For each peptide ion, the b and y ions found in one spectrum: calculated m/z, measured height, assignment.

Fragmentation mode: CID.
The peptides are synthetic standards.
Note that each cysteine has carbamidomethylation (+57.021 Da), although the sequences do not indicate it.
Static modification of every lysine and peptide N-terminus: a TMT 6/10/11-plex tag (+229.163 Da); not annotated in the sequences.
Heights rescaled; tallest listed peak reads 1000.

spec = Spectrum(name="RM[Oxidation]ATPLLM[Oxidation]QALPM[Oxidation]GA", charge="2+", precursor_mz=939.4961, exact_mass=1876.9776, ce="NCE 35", ions=[(391.165, 833, "y4"), (687.875, 333, "b10++"), (705.392, 333, "b4"), (744.417, 1000, "b11++"), (850.380, 167, "y8"), (866.461, 500, "b13++"), (894.972, 333, "b14++"), (915.528, 167, "b6"), (1028.612, 167, "b7"), (1173.601, 167, "y11"), (1487.828, 1000, "b11")])

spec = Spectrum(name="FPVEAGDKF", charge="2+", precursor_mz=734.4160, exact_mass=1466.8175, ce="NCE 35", ions=[(377.239, 560, "b1"), (474.291, 30, "b2"), (523.344, 820, "y2"), (546.300, 60, "y8++"), (573.360, 70, "b3"), (638.371, 40, "y3"), (651.877, 230, "b8++"), (695.393, 110, "y4"), (702.402, 230, "b4"), (766.430, 230, "y5"), (773.440, 50, "b5"), (830.461, 20, "b6"), (895.472, 110, "y6"), (945.488, 570, "b7"), (994.541, 40, "y7"), (1091.593, 1000, "y8")])

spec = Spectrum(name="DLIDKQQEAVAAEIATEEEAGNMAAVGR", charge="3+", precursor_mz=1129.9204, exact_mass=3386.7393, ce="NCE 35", ions=[(331.209, 10, "y3"), (345.197, 40, "b1"), (402.246, 40, "y4"), (458.281, 40, "b2"), (473.283, 90, "y5"), (488.237, 10, "y10++"), (571.365, 50, "b3"), (586.358, 50, "b6++"), (604.324, 30, "y6"), (650.387, 40, "b7++"), (667.804, 10, "y13++"), (686.392, 210, "b4"), (703.322, 20, "y14++"), (714.909, 270, "b8++"), (718.366, 90, "y7"), (750.427, 320, "b9++"), (759.865, 30, "y15++"), (775.388, 220, "y8"), (799.961, 550, "b10++"), (824.386, 30, "y16++"), (835.480, 470, "b11++"), (846.425, 200, "y9"), (859.904, 30, "y17++"), (870.998, 430, "b12++"), (895.423, 20, "y18++"), (935.520, 1000, "b13++"), (944.957, 50, "y19++"), (975.468, 210, "y10"), (980.476, 30, "y20++"), (992.062, 590, "b14++"), (1027.580, 460, "b15++"), (1043.650, 80, "b5"), (1044.997, 70, "y21++"), (1078.104, 150, "b16++"), (1104.510, 270, "y11"), (1109.026, 380, "y22++"), (1142.625, 70, "b17++"), (1171.709, 40, "b6"), (1173.056, 30, "y23++"), (1207.147, 120, "b18++"), (1233.553, 170, "y12"), (1271.668, 280, "b19++"), (1299.767, 60, "b7"), (1307.187, 250, "b20++"), (1334.600, 280, "y13"), (1335.697, 260, "b21++"), (1351.684, 160, "y24++"), (1392.719, 110, "b22++"), (1405.638, 340, "y14"), (1409.198, 50, "y25++"), (1428.810, 30, "b8"), (1458.239, 50, "b23++"), (1465.740, 20, "y26++"), (1493.758, 170, "b24++"), (1499.847, 40, "b9"), (1518.722, 110, "y15"), (1522.282, 50, "y27++"), (1529.276, 160, "b25++"), (1578.810, 300, "b26++"), (1598.915, 60, "b10"), (1607.321, 40, "b27++"), (1647.764, 60, "y16"), (1669.953, 30, "b11"), (1718.801, 70, "y17"), (1740.990, 20, "b12"), (1789.839, 70, "y18"), (1870.032, 20, "b13"), (1888.907, 10, "y19"), (1959.944, 20, "y20")])

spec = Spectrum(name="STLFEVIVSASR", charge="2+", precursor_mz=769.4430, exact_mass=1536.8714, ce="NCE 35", ions=[(262.151, 20, "y2"), (317.202, 200, "b1"), (333.188, 40, "y3"), (418.250, 270, "b2"), (420.220, 130, "y4"), (504.280, 40, "y9++"), (519.289, 150, "y5"), (531.334, 380, "b3"), (632.373, 290, "y6"), (678.402, 350, "b4"), (731.441, 610, "y7"), (807.445, 1000, "b5"), (860.484, 410, "y8"), (906.513, 960, "b6"), (1007.552, 780, "y9"), (1019.597, 590, "b7"), (1118.666, 380, "b8"), (1120.636, 340, "y10"), (1205.698, 80, "b9"), (1221.684, 400, "y11"), (1276.735, 10, "b10"), (1363.767, 120, "b11")])

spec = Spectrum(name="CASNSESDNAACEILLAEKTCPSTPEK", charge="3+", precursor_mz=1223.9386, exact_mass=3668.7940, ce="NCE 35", ions=[(376.276, 105, "y1"), (461.238, 26, "b2"), (505.318, 53, "y2"), (574.795, 26, "y8++"), (602.371, 290, "y3"), (662.313, 105, "b4"), (703.419, 105, "y4"), (749.345, 79, "b5"), (753.424, 184, "y9++"), (790.451, 53, "y5"), (817.945, 79, "y10++"), (853.463, 184, "y11++"), (878.388, 263, "b6"), (887.504, 553, "y6"), (910.005, 132, "y12++"), (965.420, 53, "b7"), (966.547, 132, "y13++"), (1023.089, 263, "y14++"), (1047.534, 263, "y7"), (1080.447, 474, "b8"), (1087.611, 211, "y15++"), (1148.582, 342, "y8"), (1167.626, 316, "y16++"), (1194.490, 263, "b9"), (1203.145, 1000, "y17++"), (1238.663, 53, "y18++"), (1261.617, 184, "b19++"), (1265.527, 105, "b10"), (1295.685, 526, "y19++"), (1312.141, 237, "b20++"), (1336.564, 158, "b11"), (1353.198, 79, "y20++"), (1392.156, 447, "b21++"), (1396.714, 316, "y21++"), (1461.235, 79, "y22++"), (1484.199, 79, "b23++"), (1496.594, 53, "b12"), (1504.751, 132, "y23++"), (1505.840, 79, "y9"), (1534.722, 263, "b24++"), (1561.773, 79, "y24++"), (1605.289, 53, "y25++"), (1625.637, 132, "b13"), (1634.882, 132, "y10"), (1640.807, 79, "y26++"), (1647.770, 263, "b26++"), (1705.919, 184, "y11"), (1738.721, 132, "b14"), (1819.004, 26, "y12"), (1851.805, 53, "b15"), (1932.088, 26, "y13"), (1964.889, 53, "b16")])

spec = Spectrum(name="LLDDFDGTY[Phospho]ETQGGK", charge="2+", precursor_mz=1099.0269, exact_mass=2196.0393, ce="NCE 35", ions=[(343.254, 40, "b1"), (376.276, 110, "y1"), (433.297, 30, "y2"), (456.338, 70, "b2"), (490.319, 90, "y3"), (546.252, 10, "y7++"), (571.365, 290, "b3"), (618.377, 20, "y4"), (625.287, 10, "y9++"), (686.392, 400, "b4"), (719.425, 90, "y5"), (756.334, 20, "y11++"), (813.848, 20, "y12++"), (833.461, 80, "b5"), (848.468, 60, "y6"), (871.361, 30, "y13++"), (927.903, 30, "y14++"), (948.488, 1000, "b6"), (1005.509, 70, "b7"), (1106.557, 30, "b8"), (1192.545, 40, "y8"), (1249.566, 790, "y9"), (1349.586, 20, "b9"), (1364.593, 60, "y10"), (1478.629, 50, "b10"), (1511.662, 210, "y11"), (1626.689, 150, "y12"), (1707.735, 30, "b12"), (1741.716, 50, "y13"), (1764.757, 10, "b13"), (1821.778, 30, "b14"), (1854.800, 30, "y14")])

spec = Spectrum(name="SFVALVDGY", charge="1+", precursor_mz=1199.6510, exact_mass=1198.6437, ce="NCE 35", ions=[(464.271, 110, "b2"), (563.339, 260, "b3"), (634.376, 460, "b4"), (747.460, 610, "b5"), (846.529, 520, "b6"), (961.556, 1000, "b7"), (1018.577, 170, "b8")])

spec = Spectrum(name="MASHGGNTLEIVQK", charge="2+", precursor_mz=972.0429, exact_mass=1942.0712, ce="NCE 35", ions=[(361.211, 280, "b1"), (376.276, 656, "y1"), (432.248, 419, "b2"), (442.716, 21, "b7++"), (493.240, 32, "b8++"), (504.334, 645, "y2"), (519.280, 419, "b3"), (530.334, 43, "y7++"), (549.782, 32, "b9++"), (587.356, 54, "y8++"), (603.403, 903, "y3"), (614.303, 183, "b10++"), (644.377, 43, "y10++"), (656.339, 516, "b4"), (670.845, 140, "b11++"), (713.360, 419, "b5"), (716.487, 677, "y4"), (720.379, 86, "b12++"), (756.423, 151, "y12++"), (770.382, 226, "b6"), (784.409, 43, "b13++"), (791.941, 151, "y13++"), (845.529, 441, "y5"), (884.425, 602, "b7"), (958.613, 247, "y6"), (985.472, 118, "b8"), (1059.661, 247, "y7"), (1098.556, 215, "b9"), (1173.704, 183, "y8"), (1227.599, 677, "b10"), (1230.725, 280, "y9"), (1287.747, 1000, "y10"), (1340.683, 989, "b11"), (1424.806, 333, "y11"), (1439.751, 602, "b12"), (1511.838, 333, "y12"), (1567.810, 344, "b13"), (1582.875, 215, "y13")])

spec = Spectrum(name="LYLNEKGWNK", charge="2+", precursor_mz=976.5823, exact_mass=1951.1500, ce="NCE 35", ions=[(343.254, 270, "b1"), (376.276, 260, "y1"), (490.319, 260, "y2"), (506.318, 450, "b2"), (545.842, 390, "y5++"), (610.364, 110, "y6++"), (619.402, 360, "b3"), (638.887, 30, "b7++"), (667.385, 250, "y7++"), (676.398, 140, "y3"), (723.927, 190, "y8++"), (731.927, 150, "b8++"), (733.419, 1000, "y4"), (788.948, 230, "b9++"), (805.459, 790, "y9++"), (862.487, 720, "b5"), (1090.677, 800, "y5"), (1219.720, 790, "y6"), (1276.767, 190, "b7"), (1333.763, 640, "y7"), (1446.847, 590, "y8"), (1462.846, 320, "b8"), (1576.889, 370, "b9"), (1609.910, 610, "y9")])

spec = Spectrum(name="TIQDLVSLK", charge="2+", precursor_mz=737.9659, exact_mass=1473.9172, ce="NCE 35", ions=[(331.218, 150, "b1"), (376.276, 300, "y1"), (444.302, 150, "b2"), (489.360, 160, "y2"), (572.361, 150, "b3"), (576.392, 560, "y3"), (675.460, 250, "y4"), (687.387, 1000, "b4"), (788.544, 770, "y5"), (800.472, 260, "b5"), (899.540, 370, "b6"), (903.571, 200, "y6"), (986.572, 130, "b7"), (1031.630, 250, "y7"), (1099.656, 60, "b8"), (1144.714, 160, "y8")])

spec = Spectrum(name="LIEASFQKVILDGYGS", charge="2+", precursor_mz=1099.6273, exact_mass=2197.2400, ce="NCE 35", ions=[(343.254, 20, "b1"), (456.338, 30, "b2"), (585.381, 60, "b3"), (656.418, 30, "b4"), (688.421, 80, "b8++"), (724.351, 30, "y7"), (737.955, 160, "b9++"), (743.450, 20, "b5"), (794.497, 240, "b10++"), (851.039, 150, "b11++"), (890.518, 20, "b6"), (908.553, 1000, "b12++"), (937.064, 100, "b13++"), (1018.577, 210, "b7"), (1047.106, 110, "b15++"), (1180.677, 30, "y9"), (1308.736, 20, "y10"), (1375.835, 40, "b8"), (1455.804, 20, "y11"), (1474.903, 60, "b9"), (1542.837, 30, "y12"), (1587.987, 60, "b10"), (1613.874, 40, "y13"), (1701.072, 10, "b11"), (1742.916, 30, "y14"), (1856.000, 20, "y15")])

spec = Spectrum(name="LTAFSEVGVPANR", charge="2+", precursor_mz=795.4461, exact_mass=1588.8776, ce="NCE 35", ions=[(289.162, 20, "y2"), (343.254, 340, "b1"), (360.199, 10, "y3"), (444.302, 270, "b2"), (457.252, 810, "y4"), (515.339, 310, "b3"), (556.320, 80, "y5"), (613.342, 380, "y6"), (662.407, 320, "b4"), (712.410, 680, "y7"), (749.440, 170, "b5"), (841.453, 130, "y8"), (878.482, 590, "b6"), (928.485, 420, "y9"), (977.551, 360, "b7"), (1034.572, 550, "b8"), (1075.553, 460, "y10"), (1133.640, 1000, "b9"), (1146.590, 360, "y11"), (1230.693, 40, "b10"), (1247.638, 770, "y12"), (1301.730, 30, "b11"), (1415.773, 110, "b12")])

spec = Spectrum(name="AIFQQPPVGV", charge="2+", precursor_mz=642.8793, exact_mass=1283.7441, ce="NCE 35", ions=[(371.229, 20, "y4"), (414.291, 20, "b2"), (468.282, 770, "y5"), (561.360, 30, "b3"), (596.340, 50, "y6"), (689.418, 80, "b4"), (724.399, 10, "y7"), (817.477, 1000, "b5"), (871.467, 20, "y8"), (914.530, 20, "b6")])

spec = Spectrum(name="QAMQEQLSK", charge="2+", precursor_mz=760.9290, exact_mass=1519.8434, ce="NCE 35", ions=[(358.229, 670, "b1"), (376.276, 430, "y1"), (429.266, 590, "b2"), (463.308, 730, "y2"), (546.800, 30, "y7++"), (560.306, 550, "b3"), (576.392, 470, "y3"), (582.318, 20, "y8++"), (688.365, 570, "b4"), (704.450, 650, "y4"), (817.408, 680, "b5"), (833.493, 500, "y5"), (945.466, 620, "b6"), (961.552, 510, "y6"), (1058.550, 480, "b7"), (1092.592, 540, "y7"), (1145.582, 290, "b8"), (1163.629, 1000, "y8")])